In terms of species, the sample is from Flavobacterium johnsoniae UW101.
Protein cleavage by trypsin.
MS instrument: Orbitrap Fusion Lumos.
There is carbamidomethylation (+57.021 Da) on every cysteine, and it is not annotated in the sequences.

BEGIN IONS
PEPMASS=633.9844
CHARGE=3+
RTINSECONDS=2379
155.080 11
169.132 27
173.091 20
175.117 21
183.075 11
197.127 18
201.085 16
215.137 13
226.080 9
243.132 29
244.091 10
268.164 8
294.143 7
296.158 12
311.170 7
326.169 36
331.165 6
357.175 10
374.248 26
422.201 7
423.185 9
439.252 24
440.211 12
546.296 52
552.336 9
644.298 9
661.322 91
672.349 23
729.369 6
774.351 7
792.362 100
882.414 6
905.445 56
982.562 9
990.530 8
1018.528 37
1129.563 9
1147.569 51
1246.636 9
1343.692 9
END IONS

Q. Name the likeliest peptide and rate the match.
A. EALENPVELLMN(deam)GDAKR [99%]

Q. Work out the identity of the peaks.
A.
175.117: y1
374.248: y3
546.296: y5
661.322: y6
331.165: y6++
792.362: y7
905.445: y8
1018.528: y9
1147.569: y10
1246.636: y11
1343.692: y12
672.349: y12++
729.369: y13++
201.085: b2
882.414: b8
644.298: y6-NH3
774.351: y7-H2O
1129.563: y10-H2O
183.075: b2-H2O
296.158: b3-H2O
173.091: a2
169.132: internal PV-CO
197.127: internal PV
215.137: internal LE-CO
226.080: internal EN-H2O
243.132: internal LE
244.091: internal EN
311.170: internal NPV
326.169: internal PVE
357.175: internal LEN
439.252: internal PVEL
440.211: internal ENPV
552.336: internal PVELL

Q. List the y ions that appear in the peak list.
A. y1, y3, y5, y6, y7, y8, y9, y10, y11, y12 and y13.

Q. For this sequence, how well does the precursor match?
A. That is an error of -4.9 ppm, since the calculated m/z is 633.9875.

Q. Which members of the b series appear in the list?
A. b2 and b8.

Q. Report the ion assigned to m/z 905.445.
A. The ion y8 accounts for m/z 905.445: the last 8 residues (LMNGDAKR), charge 1+.